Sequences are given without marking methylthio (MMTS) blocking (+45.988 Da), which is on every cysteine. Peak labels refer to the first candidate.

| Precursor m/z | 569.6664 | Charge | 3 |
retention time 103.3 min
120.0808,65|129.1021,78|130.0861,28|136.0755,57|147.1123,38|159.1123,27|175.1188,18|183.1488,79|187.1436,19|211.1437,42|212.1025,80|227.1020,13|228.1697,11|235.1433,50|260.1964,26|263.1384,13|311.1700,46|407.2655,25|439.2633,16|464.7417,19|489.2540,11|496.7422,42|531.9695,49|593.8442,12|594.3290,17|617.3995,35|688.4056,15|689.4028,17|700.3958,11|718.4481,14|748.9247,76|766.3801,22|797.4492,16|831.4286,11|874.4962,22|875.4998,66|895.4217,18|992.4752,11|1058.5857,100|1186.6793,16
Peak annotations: 147.1123 -> y1, 260.1964 -> y2, 407.2655 -> y3, 617.3995 -> y5, 718.4481 -> y6, 1058.5857 -> y9, 1186.6793 -> y10, 593.8442 -> y10++, 700.3958 -> y12++, 748.9247 -> y13++, 797.4492 -> y14++, 531.9695 -> y14+++, 211.1437 -> b2, 594.3290 -> b11++, 129.1021 -> y1-H2O, 130.0861 -> y1-NH3, 183.1488 -> a2, 212.1025 -> int(PN), 228.1697 -> int(VK), 311.1700 -> int(PNV), 439.2633 -> int(PNVK), 120.0808 -> imm F
Sequences that fit:
1. LPPNVKPNETPIFLK	0.99
Mods: none
Error: +0.4 ppm
Intensity explained: 66%
Source protein: Squalene synthase ERG9 (ERG9, P29704)
Observed mass: 1705.977 Da
Residues whose order the peaks leave open: N4-V5, P7-E9

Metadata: Organism of origin: Saccharomyces cerevisiae. Sample conditions: material: whole cell lysate, affinity pulldown eluate; medium: YPD; time: mid-exponential phase. Digestion was done with trypsin. The instrument was Q Exactive.